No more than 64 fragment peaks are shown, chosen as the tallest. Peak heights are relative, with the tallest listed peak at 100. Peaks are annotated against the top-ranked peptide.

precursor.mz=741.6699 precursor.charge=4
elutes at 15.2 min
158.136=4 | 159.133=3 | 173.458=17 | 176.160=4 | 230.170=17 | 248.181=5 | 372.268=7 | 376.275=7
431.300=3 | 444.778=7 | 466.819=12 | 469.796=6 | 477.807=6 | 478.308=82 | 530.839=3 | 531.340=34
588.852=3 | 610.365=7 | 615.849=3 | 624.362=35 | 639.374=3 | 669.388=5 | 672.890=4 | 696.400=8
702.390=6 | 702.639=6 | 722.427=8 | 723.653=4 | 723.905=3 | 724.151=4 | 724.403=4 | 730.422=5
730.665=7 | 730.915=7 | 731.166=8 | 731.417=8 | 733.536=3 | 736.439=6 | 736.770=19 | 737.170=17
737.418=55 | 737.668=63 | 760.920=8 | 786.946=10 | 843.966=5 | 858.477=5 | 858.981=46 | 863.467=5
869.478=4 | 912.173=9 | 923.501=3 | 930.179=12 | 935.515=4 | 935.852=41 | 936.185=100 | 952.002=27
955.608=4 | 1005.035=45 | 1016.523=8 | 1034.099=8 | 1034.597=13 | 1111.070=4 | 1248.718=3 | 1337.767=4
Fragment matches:
ion	m/z
y1	376.275
y2	733.536
y3^2	431.300
y4^2	466.819
y5^2	531.340
y6^2	588.852
y7^2	639.374
y8^2	696.400
y9^2	760.920
y11^2	858.981
y12^2	923.501
y13^2	1005.035
y15^2	1111.070
b2^2	372.268
b4	955.608
b4^2	478.308
b6^2	624.362
b7^2	672.890
b8^2	722.427
b9^2	786.946
b10^2	843.966
b12^2	952.002
b13^2	1016.523
b16^3	863.467
b4-17^2	469.796
b6-17^2	615.849
precursor-18^4	737.170
precursor-17^4	737.418
tag ion	230.170
precursor-17^4 13C	737.668
Proposed peptide: [TMT6plex]-RK[TMT6plex]PDYEPVENTDEAQK[TMT6plex]K[TMT6plex], 99%
PTMs: a TMT 6/10/11-plex tag on the N-terminus, a TMT 6/10/11-plex tag on K2, a TMT 6/10/11-plex tag on K16 and a TMT 6/10/11-plex tag on K17
Formula: C119[13C]16H219N29[15N]4O40
Bonds covered: 14 of 16
From protein: ADP-ribosylation factor GTPase-activating protein 3 (ARFGAP3, Q9NP61)
Residues: 404-420
Organism: Homo sapiens

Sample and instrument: Species of origin: Homo sapiens. Conditions of this sample: material: sperm from semen; clinical group: normal. Enzymatic digestion was performed using trypsin. Acquisition details: instrument Orbitrap Fusion, fragmentation HCD.